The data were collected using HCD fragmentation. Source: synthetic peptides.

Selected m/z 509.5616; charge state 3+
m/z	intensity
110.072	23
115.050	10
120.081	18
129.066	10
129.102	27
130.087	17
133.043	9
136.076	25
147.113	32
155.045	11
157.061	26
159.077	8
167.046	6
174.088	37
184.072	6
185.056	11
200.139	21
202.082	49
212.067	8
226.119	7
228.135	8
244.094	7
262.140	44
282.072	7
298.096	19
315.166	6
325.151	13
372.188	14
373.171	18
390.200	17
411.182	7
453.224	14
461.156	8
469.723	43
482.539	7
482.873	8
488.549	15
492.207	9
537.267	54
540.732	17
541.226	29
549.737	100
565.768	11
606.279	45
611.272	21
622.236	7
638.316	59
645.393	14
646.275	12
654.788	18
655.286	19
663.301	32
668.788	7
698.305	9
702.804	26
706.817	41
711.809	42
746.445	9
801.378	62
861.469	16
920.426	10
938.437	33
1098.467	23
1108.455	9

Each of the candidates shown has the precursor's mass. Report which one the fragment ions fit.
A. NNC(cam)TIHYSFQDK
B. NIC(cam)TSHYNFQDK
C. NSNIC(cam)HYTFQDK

C. Matched b and y ions per candidate: 5 for A, 6 for B and 14 for C.

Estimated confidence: 0.99
Explained peaks: 110.072 = Imm-H, 120.081 = Imm-F, 129.102 = y1-H2O, 130.087 = y1-NH3, 133.043 = Imm-C(cam), 136.076 = Imm-Y, 147.113 = y1, 174.088 = a2, 184.072 = b2-H2O, 185.056 = b2-NH3, 200.139 = NI-CO internal, 202.082 = b2, 228.135 = NI internal, 244.094 = QD internal, 262.140 = y2, 298.096 = C(cam)H internal, 315.166 = SNI internal, 372.188 = y3-H2O, 373.171 = y3-NH3, 390.200 = y3, 411.182 = IC(cam)H internal, 469.723 = y7^2, 492.207 = TFQD internal, 537.267 = y4, 540.732 = y8-H2O^2, 541.226 = y8-NH3^2, 549.737 = y8^2, 606.279 = y9^2, 638.316 = y5, 654.788 = y10-NH3^2, 655.286 = y10-NH3^2 13C, 663.301 = y10^2, 698.305 = y11-NH3^2, 706.817 = y11^2, 801.378 = y6, 920.426 = y7-H2O, 938.437 = y7, 1098.467 = y8